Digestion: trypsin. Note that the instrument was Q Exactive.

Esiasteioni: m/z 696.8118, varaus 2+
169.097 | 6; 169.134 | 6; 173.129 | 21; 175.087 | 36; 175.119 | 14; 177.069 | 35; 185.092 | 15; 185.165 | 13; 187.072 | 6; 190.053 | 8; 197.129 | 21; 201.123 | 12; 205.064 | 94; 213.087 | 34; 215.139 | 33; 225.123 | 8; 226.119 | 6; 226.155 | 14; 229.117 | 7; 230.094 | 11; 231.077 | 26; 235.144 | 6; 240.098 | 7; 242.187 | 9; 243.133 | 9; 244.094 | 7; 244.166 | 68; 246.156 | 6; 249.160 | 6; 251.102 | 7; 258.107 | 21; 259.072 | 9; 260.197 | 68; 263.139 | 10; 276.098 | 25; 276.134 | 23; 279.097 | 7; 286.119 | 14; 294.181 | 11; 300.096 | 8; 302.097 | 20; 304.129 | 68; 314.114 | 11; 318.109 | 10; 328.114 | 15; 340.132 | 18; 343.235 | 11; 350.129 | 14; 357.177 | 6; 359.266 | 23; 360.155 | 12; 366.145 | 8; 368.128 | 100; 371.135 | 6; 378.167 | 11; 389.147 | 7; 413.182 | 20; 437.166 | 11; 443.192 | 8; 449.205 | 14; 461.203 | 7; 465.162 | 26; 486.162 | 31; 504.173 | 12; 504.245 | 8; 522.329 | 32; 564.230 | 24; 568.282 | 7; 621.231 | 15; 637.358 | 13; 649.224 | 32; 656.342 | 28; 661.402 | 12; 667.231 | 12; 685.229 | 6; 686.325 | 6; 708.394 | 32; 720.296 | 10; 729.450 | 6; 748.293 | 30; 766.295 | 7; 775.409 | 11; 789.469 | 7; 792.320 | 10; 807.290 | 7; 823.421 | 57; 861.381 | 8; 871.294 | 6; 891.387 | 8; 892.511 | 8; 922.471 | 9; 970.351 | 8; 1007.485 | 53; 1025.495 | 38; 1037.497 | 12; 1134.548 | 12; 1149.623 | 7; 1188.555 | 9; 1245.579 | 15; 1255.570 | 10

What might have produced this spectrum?
M[+15.9949]GYW[+15.9949]DADYVIK
Match probability: 90%

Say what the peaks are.
260.197 y2, 359.266 y3, 522.329 y4, 637.358 y5, 708.394 y6, 823.421 y7, 1025.495 y8, 1188.555 y9, 1245.579 y10, 205.064 b2, 368.128 b3, 685.229 b5, 871.294 b7, 242.187 y2-H2O, 1007.485 y8-H2O, 504.245 y8-H2O++, 304.129 b3-CH4SO, 621.231 b5-CH4SO, 807.290 b7-CH4SO, 177.069 a2, 340.132 a3, 302.097 int. DAD, 378.167 int. DYV, 389.147 int. W[+15.9949]DA, 449.205 int. ADYV, 465.162 int. DADY, 504.173 int. W[+15.9949]DAD